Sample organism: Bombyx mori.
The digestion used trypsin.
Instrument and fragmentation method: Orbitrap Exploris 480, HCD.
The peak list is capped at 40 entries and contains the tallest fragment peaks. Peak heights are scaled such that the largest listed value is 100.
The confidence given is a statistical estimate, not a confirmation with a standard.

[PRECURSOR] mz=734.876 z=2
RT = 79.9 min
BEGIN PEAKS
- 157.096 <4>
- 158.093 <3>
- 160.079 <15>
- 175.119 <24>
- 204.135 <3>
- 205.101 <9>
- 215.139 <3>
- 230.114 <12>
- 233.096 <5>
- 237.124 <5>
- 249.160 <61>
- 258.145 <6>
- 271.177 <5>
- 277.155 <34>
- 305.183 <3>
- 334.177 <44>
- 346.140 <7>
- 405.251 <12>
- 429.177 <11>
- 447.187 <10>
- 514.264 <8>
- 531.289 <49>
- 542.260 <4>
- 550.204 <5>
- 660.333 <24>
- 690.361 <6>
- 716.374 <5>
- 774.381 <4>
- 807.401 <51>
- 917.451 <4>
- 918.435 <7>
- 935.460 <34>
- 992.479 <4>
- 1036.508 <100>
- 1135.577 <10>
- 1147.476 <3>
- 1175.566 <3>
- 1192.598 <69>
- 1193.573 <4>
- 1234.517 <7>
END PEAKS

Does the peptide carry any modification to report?
No modifications to list.

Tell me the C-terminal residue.
It is arginine (R).

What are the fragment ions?
- 175.119: y1
- 531.289: y5
- 660.333: y6
- 807.401: y7
- 935.460: y8
- 1036.508: y9
- 1135.577: y10
- 1192.598: y11
- 277.155: b2
- 334.177: b3
- 158.093: y1-NH3
- 514.264: y5-NH3
- 917.451: y8-H2O
- 918.435: y8-NH3
- 1175.566: y11-NH3
- 249.160: a2
- 157.096: GV internal
- 230.114: TQ internal
- 258.145: GVT internal

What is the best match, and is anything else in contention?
{"YLGVTQFEPTSAR": 0.99}

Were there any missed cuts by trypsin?
There are none.